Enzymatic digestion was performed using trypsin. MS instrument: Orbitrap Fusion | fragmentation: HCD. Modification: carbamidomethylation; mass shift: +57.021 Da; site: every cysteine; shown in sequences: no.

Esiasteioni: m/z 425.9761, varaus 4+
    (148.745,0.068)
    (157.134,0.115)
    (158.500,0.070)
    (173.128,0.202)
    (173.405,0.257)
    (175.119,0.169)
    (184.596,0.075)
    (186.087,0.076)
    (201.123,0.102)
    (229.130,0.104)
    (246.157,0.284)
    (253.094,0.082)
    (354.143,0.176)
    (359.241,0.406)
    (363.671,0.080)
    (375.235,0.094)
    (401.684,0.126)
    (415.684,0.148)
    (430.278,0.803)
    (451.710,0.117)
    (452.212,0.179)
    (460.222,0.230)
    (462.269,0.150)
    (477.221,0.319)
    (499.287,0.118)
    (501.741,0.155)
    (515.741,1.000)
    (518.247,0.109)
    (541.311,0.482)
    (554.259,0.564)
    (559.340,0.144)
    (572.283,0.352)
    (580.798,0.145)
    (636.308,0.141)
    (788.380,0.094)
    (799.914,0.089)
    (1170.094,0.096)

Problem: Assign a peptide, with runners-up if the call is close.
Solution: {"SITHDPHNQLQALAR": "almost certain"}

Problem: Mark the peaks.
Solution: {"y1 +R": 175.119, "y2 +A": 246.157, "y3 +L": 359.241, "y4 +A": 430.278, "b2 +SI": 201.123, "b5 +THD": 554.259, "b8++ +PHN": 451.710, "b9++ +Q": 515.741, "b10++ +L": 572.283, "b11++ +Q": 636.308, "y2-NH3": 229.130, "y5-NH3": 541.311, "a2": 173.128, "int HD": 253.094, "int THD": 354.143, "int PHNQ": 477.221}

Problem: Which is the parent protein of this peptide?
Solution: D-glycero-alpha-D-manno-heptose 1-phosphate guanylyltransferase (hddC2, A0A0D8FXH3), residues 589 to 603.

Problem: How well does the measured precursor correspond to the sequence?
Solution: Referenced to the computed m/z of 425.9761, the error is -0.1 ppm.

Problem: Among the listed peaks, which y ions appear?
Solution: y1, y2, y3 and y4.